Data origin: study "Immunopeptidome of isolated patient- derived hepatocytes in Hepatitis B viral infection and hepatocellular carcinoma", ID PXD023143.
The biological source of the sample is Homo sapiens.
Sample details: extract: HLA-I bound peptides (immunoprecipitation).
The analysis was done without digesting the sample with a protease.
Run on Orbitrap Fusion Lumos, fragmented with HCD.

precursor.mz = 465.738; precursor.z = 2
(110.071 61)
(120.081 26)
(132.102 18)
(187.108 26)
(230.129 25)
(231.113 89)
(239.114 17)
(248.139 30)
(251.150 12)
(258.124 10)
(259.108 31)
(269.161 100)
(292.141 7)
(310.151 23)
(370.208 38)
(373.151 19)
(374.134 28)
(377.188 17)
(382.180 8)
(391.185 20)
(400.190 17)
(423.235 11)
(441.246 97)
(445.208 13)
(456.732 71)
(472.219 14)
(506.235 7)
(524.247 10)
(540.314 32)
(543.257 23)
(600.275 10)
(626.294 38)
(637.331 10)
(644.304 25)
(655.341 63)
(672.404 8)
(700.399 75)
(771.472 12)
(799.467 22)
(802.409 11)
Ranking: {"QFDVATHL": "firm"}
Mods: none
Chemical formula: C42H63N11O13
Protein's organism: Homo sapiens
Observed mass: 929.461 Da
Ions assigned: imm. H (110.07), imm. F (120.08), y(1) (132.10), int(TH) (239.11), a(2) (248.14), y(2)-H2O (251.15), b(2)-H2O (258.12), b(2)-NH3 (259.11), y(2) (269.16), int(ATH-H2O) (292.14), int(ATH) (310.15), y(3) (370.21), b(3)-H2O (373.15), b(3)-NH3 (374.13), b(7)-H2O²⁺ (391.19), b(7)²⁺ (400.19), y(4)-H2O (423.24), y(4) (441.25), precursor-H2O²⁺ (456.73), b(4)-H2O (472.22), y(5) (540.31), b(5)-H2O (543.26), y(6)-H2O (637.33), b(6)-H2O (644.30), y(6) (655.34), y(7) (802.41)